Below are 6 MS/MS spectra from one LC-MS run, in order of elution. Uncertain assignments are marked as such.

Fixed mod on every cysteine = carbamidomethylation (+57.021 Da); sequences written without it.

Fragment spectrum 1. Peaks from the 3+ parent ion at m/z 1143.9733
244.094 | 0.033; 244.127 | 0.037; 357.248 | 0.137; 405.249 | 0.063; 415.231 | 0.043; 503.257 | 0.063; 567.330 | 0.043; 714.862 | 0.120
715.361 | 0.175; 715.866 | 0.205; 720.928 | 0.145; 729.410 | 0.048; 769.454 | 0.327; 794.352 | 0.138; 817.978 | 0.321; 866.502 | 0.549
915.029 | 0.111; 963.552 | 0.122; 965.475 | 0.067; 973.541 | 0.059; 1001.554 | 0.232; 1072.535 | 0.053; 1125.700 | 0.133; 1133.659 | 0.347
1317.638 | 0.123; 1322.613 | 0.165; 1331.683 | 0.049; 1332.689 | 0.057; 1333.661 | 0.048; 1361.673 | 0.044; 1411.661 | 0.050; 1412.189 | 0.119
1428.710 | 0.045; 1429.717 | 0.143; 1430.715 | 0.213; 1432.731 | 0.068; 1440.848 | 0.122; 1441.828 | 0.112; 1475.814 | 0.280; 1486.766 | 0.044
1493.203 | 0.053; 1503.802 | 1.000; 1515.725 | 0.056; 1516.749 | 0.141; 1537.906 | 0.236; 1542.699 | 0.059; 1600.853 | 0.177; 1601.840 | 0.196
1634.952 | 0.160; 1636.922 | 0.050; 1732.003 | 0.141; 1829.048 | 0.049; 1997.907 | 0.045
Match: TAPPRPNVPAPPPPNPPPPPPPLPPPLPSSTPIK isolated at M+1, 90%
Calculated monoisotopic mass: 3427.9020 Da
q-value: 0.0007
Source protein: WAS/WASL interacting protein family member 3 (WIPF3, A0A1D5RB54)
Organism: Macaca mulatta
Ions assigned:
y3: 357.248
y7: 729.410
y11: 1133.659
y11++: 567.330
y14: 1440.848
y14++: 720.928
y15: 1537.906
y15++: 769.454
y16: 1634.952
y16++: 817.978
y17: 1732.003
y17++: 866.502
y18: 1829.048
y18++: 915.029
y19++: 963.552
b10: 1001.554
b15: 1503.802
b16: 1600.853
b15-NH3: 1486.766
a15: 1475.814
PPPL internal: 405.249
PPPPN internal: 503.257

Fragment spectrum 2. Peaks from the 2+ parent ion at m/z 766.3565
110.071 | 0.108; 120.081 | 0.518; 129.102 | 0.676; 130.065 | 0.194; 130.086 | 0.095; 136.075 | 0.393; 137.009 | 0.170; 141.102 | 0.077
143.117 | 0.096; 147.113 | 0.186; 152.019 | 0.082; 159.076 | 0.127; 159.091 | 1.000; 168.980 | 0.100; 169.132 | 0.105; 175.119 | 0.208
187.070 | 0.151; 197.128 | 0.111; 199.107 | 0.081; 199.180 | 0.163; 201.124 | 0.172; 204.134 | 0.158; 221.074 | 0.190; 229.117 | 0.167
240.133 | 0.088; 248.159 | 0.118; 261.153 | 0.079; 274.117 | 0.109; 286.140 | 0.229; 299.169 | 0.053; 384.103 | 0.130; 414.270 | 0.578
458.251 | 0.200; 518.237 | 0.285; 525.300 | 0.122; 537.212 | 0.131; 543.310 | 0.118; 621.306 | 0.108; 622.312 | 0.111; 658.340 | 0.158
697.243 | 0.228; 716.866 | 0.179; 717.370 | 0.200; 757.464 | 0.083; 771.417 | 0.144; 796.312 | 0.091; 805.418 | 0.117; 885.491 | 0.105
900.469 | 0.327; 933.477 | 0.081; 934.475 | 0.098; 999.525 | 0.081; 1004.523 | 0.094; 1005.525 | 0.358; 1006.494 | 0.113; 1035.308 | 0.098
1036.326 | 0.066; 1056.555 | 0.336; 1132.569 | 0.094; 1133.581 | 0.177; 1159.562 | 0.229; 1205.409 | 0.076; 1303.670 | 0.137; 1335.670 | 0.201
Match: EWCGVELDEPLGK, 99%
Calculated monoisotopic mass: 1530.7024 Da
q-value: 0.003
Ions assigned:
y1: 147.113
y2: 204.134
y4: 414.270
y5: 543.310
y6: 658.340
y7: 771.417
y8: 900.469
y9: 999.525
y10: 1056.555
y1-H2O: 129.102
y1-NH3: 130.086
y5-H2O: 525.300
GVE internal: 286.140
immonium W: 159.091

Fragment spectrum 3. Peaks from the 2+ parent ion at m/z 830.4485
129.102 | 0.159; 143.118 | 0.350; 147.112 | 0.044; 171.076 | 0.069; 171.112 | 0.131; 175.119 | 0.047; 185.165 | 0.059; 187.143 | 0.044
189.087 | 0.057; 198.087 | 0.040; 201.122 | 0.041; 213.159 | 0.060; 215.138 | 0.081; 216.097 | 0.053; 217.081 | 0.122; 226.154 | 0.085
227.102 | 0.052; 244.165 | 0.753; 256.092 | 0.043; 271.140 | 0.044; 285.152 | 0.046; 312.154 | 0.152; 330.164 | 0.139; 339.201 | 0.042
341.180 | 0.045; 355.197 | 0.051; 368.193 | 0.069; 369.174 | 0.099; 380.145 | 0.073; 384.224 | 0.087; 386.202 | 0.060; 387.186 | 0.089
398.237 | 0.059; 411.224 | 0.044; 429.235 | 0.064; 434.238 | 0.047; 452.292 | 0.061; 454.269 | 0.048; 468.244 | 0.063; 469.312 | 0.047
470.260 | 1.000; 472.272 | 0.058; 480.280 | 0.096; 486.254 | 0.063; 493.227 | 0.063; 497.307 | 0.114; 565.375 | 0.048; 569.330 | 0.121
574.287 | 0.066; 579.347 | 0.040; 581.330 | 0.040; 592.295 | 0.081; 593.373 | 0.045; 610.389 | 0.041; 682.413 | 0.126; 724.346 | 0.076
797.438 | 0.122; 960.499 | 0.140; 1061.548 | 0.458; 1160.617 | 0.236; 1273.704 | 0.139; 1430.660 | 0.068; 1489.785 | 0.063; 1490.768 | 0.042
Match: GINTLVTYDLVPEPK isolated at M+1, 65%; or GIN(deam)TLVTYDLVPEPK, 25%; or another sequence or form, 10%
Source protein: Cytochrome c oxidase subunit 5A, mitochondrial (COX5A, Q53CF8)
Organism: Macaca mulatta
Ions assigned, taking the likeliest candidate:
y1: 147.112
y2: 244.165
y4: 470.260
y5: 569.330
y6: 682.413
y7: 797.438
y8: 960.499
y9: 1061.548
y10: 1160.617
y11: 1273.704
b2: 171.112
b3: 285.152
b4: 386.202
y1-H2O: 129.102
y2-H2O: 226.154
y3-H2O: 355.197
b4-H2O: 368.193
b4-NH3: 369.174
b6-NH3: 581.330
a2: 143.118
LV-CO internal: 185.165
TL-CO internal: 187.143
NT-H2O internal: 198.087
VT internal: 201.122
LV internal: 213.159
TL internal: 215.138
NT internal: 216.097
PE internal: 227.102
TYD internal: 380.145
TYDL internal: 493.227

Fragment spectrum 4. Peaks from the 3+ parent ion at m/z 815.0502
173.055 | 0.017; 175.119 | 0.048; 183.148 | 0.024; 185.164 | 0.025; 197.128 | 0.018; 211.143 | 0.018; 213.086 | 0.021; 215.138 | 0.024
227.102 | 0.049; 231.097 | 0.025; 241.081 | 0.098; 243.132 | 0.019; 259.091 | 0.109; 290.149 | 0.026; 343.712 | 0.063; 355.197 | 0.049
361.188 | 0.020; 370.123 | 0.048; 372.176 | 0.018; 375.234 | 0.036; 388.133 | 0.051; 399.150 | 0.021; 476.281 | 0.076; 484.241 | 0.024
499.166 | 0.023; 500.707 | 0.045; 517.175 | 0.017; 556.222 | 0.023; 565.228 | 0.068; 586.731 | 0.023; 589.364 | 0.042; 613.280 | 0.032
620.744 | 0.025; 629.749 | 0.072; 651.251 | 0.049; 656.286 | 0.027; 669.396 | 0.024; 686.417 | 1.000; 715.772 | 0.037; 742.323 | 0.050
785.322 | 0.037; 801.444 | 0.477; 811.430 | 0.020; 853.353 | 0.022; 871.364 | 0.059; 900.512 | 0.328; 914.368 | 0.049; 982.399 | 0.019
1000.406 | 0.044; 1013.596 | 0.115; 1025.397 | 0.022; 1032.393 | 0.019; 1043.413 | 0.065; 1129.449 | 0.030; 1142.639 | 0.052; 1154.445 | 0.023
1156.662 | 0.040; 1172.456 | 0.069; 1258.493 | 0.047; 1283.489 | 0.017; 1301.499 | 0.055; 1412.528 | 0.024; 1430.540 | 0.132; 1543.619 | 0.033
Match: GDPEKEEEEEEELVDPLTTVR, 99%
Calculated monoisotopic mass: 2442.1286 Da
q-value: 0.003
Ions assigned:
y1: 175.119
y3: 375.234
y4: 476.281
y5: 589.364
y6: 686.417
y6++: 343.712
y7: 801.444
y8: 900.512
y9: 1013.596
y10: 1142.639
b2: 173.055
b4: 399.150
b6: 656.286
b7: 785.322
b8: 914.368
b9: 1043.413
b10: 1172.456
b10++: 586.731
b11: 1301.499
b11++: 651.251
b12: 1430.540
b12++: 715.772
b13: 1543.619
y6-NH3: 669.396
b9-H2O: 1025.397
b10-H2O: 1154.445
b11-H2O: 1283.489
b12-H2O: 1412.528
PL-CO internal: 183.148
LT-H2O internal: 197.128
PL internal: 211.143
DP internal: 213.086
LT internal: 215.138
PE internal: 227.102
EE-CO internal: 231.097
EE-H2O internal: 241.081
EL internal: 243.132
EE internal: 259.091
PEK internal: 355.197
EEE-H2O internal: 370.123
EEL internal: 372.176
EEE internal: 388.133
PEKE internal: 484.241
EEEE internal: 517.175
PEKEE internal: 613.280
PEKEEE internal: 742.323

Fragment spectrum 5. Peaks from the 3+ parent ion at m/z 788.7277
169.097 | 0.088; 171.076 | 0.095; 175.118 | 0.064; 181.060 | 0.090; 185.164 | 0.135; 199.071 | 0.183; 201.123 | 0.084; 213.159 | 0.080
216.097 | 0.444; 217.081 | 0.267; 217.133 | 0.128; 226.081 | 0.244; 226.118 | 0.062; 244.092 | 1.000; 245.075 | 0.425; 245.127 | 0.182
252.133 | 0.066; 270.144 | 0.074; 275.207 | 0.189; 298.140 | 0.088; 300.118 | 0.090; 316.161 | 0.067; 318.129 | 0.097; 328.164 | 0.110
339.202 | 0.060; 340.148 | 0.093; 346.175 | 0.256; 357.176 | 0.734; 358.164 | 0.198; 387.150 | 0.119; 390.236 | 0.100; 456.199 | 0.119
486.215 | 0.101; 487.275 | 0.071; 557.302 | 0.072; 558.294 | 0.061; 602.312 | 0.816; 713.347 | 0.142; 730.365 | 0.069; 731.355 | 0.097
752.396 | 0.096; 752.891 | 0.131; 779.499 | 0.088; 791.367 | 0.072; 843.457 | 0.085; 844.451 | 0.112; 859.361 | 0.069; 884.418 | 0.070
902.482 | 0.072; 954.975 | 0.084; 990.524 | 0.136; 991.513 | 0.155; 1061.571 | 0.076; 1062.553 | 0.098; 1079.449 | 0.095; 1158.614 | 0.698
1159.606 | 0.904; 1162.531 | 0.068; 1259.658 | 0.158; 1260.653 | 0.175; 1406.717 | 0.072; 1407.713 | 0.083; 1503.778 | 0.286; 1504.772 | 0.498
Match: NEIVTDTSPFTPAFLQ(deam)PDDKK, 90%
Calculated monoisotopic mass: 2363.1533 Da
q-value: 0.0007
Ions assigned:
y2: 275.207
y3: 390.236
y5: 602.312
y6: 731.355
y7: 844.451
y8: 991.513
y9: 1062.553
y10: 1159.606
y11: 1260.653
y12: 1407.713
y13: 1504.772
y13++: 752.891
y17++: 954.975
b2: 244.092
b3: 357.176
b5: 557.302
y6-H2O: 713.347
b2-H2O: 226.081
b3-NH3: 340.148
a2: 216.097
PA internal: 169.097
IV-CO internal: 185.164
TD-H2O internal: 199.071
VT internal: 201.123
IV internal: 213.159
TD internal: 217.081
PF-CO internal: 217.133
PF internal: 245.127
TPA-H2O internal: 252.133
TPA internal: 270.144
TDT-H2O internal: 300.118
TDT internal: 318.129
PFT internal: 346.175
PAFLQ(deam) internal: 558.294

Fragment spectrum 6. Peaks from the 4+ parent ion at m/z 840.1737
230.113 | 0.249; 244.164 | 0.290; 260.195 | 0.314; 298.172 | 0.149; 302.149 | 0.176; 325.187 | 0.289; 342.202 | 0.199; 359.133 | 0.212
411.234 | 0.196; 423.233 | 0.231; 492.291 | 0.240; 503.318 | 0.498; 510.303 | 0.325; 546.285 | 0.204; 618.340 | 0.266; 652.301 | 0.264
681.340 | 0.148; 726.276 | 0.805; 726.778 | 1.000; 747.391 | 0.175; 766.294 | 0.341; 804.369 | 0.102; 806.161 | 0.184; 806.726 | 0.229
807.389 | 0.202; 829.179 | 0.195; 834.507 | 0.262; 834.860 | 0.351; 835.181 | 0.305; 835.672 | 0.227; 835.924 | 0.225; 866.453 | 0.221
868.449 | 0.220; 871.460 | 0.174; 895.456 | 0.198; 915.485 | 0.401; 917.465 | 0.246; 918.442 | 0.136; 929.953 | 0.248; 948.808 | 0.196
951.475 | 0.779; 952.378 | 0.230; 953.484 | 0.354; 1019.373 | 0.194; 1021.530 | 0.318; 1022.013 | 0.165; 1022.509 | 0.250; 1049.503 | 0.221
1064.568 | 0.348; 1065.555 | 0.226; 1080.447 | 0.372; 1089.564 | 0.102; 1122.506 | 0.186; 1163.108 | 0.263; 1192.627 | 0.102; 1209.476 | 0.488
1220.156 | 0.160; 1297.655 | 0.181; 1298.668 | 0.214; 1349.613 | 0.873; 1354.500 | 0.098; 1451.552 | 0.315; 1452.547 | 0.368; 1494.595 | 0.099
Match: QTIGN(deam)SCGTIGLIHAVANNQDKLGFEDGSVLK, 35%; or QTIGNSCGTIGLIHAVANN(deam)QDKLGFEDGSVLK, 15%; or QTIGNSCGTIGLIHAVAN(deam)NQDKLGFEDGSVLK, 15%; or QTIGNSCGTIGLIHAVANNQDKLGFEDGSVLK isolated at M+1, 5%; or another sequence or form, 30%
Ions assigned, taking the likeliest candidate:
y2: 260.195
y5: 503.318
y6: 618.340
y7: 747.391
y9: 951.475
y10: 1064.568
y17++: 917.465
y19++: 1021.530
y19+++: 681.340
y22++: 1163.108
y25++: 1298.668
b2: 230.113
b3-H2O: 325.187
b25-NH3++: 1297.655
parent-H2O++++: 835.672
parent-NH3++++: 835.924

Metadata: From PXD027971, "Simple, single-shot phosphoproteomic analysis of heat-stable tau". Organisms in this study: Macaca mulatta and Rattus norvegicus. The study develops an antibody-free, single-shot LC-MS/MS method to profile phosphorylation across the whole heat-stable tau protein, first in young versus aged rat frontal cortex and then in rhesus macaque prefrontal cortex. Macaques of different ages, young (<18 years) and aged (>18 years), including an aged animal with known low tau phosphorylation, were analysed. Each sample was run as total lysate and after TiO2 phosphopeptide enrichment, using either DTT or TCEP reduction. Recorded for this sample: material: dorsolateral prefrontal cortex; time: 19.5 years of age; age group: aged, low tau phosphorylation; extract: heat-stable fraction, total lysate (unenriched). The peptides result from digestion with trypsin. The instrument used was Q Exactive.